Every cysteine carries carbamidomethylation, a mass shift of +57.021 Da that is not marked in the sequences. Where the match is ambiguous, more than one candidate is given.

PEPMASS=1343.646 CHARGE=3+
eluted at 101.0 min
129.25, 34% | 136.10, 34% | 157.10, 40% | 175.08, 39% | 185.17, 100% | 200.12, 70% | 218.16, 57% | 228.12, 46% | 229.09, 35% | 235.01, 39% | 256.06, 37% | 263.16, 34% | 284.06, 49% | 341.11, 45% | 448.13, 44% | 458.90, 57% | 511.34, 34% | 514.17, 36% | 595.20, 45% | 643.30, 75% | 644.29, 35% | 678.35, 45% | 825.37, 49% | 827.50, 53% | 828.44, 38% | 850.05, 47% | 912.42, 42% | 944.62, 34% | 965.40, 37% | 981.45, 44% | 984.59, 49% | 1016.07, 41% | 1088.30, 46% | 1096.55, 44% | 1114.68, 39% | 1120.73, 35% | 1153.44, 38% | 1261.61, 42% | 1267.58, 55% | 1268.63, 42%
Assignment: IAVEDDPDSPHLLADKIQAVVYVAGAENDASFTEDDAK, probability 60%
Matched peaks: 136.10: Imm-Y | 157.10: a2 | 185.17: b2 | 200.12: y2-H2O | 218.16: y2 | 284.06: b3 | 448.13: y4 | 643.30: b6 | 644.29: b6 isotope | 678.35: y6 | 825.37: y7 | 912.42: y8

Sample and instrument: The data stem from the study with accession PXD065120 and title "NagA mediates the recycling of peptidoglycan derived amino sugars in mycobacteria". The sample material stems from Mycolicibacterium smegmatis. Conditions of this sample: material: whole cells; medium: Middlebrook 7H9; time: mid-exponential phase (OD600 0.8); genotype: nagA deletion mutant. Enzyme used for proteolysis: trypsin. Recorded on Orbitrap Fusion. Expect fragment mass errors of up to 0.5 m/z.